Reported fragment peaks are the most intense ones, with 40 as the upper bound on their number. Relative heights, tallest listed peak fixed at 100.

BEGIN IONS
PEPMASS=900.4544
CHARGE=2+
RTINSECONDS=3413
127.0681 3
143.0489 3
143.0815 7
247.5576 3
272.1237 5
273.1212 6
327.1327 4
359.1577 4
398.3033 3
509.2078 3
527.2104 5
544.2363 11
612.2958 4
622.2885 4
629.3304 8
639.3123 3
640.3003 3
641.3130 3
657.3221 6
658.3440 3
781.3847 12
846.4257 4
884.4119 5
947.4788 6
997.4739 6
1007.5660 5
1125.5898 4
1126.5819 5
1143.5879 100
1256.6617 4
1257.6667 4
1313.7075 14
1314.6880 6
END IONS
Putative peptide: AAESQGIPVTDDLQDLK
Estimated confidence: firm
Also possible: none close
Molecular formula: C76H126N20O30
Share of listed intensity explained: 76%
Organism: Aspergillus oryzae
Precursor neutral mass: 1798.894 Da
Assigned peaks: 1143.59 (y10); 1313.71 (y12); 544.24 (b6); 629.33 (a7); 143.08 (b2); 273.12 (internal SQG); 947.48 (y8); 657.32 (b7); 272.12 (b3); 527.21 (b6-NH3); 1126.58 (y10-NH3); 1257.67 (y11+i); 846.43 (y7); 1256.66 (y11); 359.16 (b4); 1125.59 (y10-H2O); 639.31 (b7-H2O); 640.30 (b7-NH3); 641.31 (internal PVTDDL)

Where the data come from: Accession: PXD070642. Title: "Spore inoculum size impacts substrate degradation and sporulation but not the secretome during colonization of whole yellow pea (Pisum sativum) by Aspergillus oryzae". The study covers Lathyrus oleraceus and Aspergillus oryzae RIB40. Sample conditions: material: aqueous extract of colonized pea; time: 7 days; medium: whole yellow pea (solid-state fermentation). Proteins were digested with trypsin. Mass spectrometer: Orbitrap Exploris 480.